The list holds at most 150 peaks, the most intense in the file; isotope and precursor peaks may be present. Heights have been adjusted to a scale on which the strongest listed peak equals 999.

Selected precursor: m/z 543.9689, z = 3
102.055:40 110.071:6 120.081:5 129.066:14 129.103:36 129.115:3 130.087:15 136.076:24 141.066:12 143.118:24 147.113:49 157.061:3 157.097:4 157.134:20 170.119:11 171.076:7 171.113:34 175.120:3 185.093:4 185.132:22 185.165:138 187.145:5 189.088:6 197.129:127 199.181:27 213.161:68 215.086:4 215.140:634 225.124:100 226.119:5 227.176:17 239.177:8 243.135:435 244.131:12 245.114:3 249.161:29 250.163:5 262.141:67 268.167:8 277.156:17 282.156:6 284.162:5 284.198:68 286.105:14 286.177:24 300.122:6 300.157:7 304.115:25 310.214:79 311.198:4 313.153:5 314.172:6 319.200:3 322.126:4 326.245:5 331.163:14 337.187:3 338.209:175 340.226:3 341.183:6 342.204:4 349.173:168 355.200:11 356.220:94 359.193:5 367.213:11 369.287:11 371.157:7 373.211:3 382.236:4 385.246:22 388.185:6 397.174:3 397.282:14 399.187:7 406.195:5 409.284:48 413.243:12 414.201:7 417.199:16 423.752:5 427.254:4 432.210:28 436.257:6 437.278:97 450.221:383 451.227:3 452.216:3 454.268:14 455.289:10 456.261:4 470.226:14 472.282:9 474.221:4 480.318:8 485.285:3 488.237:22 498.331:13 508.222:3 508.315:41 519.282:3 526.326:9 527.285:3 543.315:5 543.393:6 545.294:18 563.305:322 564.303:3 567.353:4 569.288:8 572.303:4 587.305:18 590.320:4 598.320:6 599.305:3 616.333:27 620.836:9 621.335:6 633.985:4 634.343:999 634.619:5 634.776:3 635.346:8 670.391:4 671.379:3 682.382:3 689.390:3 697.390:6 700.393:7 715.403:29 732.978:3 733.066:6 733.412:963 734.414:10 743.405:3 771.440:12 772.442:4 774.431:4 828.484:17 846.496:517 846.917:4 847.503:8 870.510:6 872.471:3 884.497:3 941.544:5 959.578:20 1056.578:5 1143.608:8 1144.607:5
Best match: IYIPSDAVTTLHATK
Chance of being right: 30%
Runners-up: IYIPSDAVTTIHATK (prob. 30%)
Leucine and isoleucine cannot be told apart here.
Measured neutral mass: 1628.885 Da
Fragment assignments (top candidate):
* 110.071 = imm H
* 129.103 = y1-H2O
* 130.087 = y1-NH3
* 136.076 = imm Y
* 147.113 = y1
* 249.161 = a2
* 250.163 = a2 13C
* 277.156 = b2
* 319.200 = y3
* 456.261 = y4
* 563.305 = y11-H2O 2+
* 572.303 = y11 2+
* 620.836 = y12 2+
* 621.335 = y12 2+ 13C
* 670.391 = y6
* 771.440 = y7
* 772.442 = y7 13C
* 870.510 = y8
* 941.544 = y9
* 1056.578 = y10
* 1143.608 = y11
* 1144.607 = y11 13C
Probably co-isolated: ELIVAITSDK (2+, m/z 544.82): b2 243.135, y2 262.141, y3 349.173, b3 356.220, y4 450.221, b4 455.289, b5 526.326, y6 634.343, y7 733.412, y8 846.496, y9 959.578

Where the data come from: Sample from Saccharomyces cerevisiae. Recorded for this sample: material: mitochondria; genotype: wild type; method: Orbitrap Exploris 480, DDA positive mode. Digestion: trypsin. Precursors were fragmented using HCD.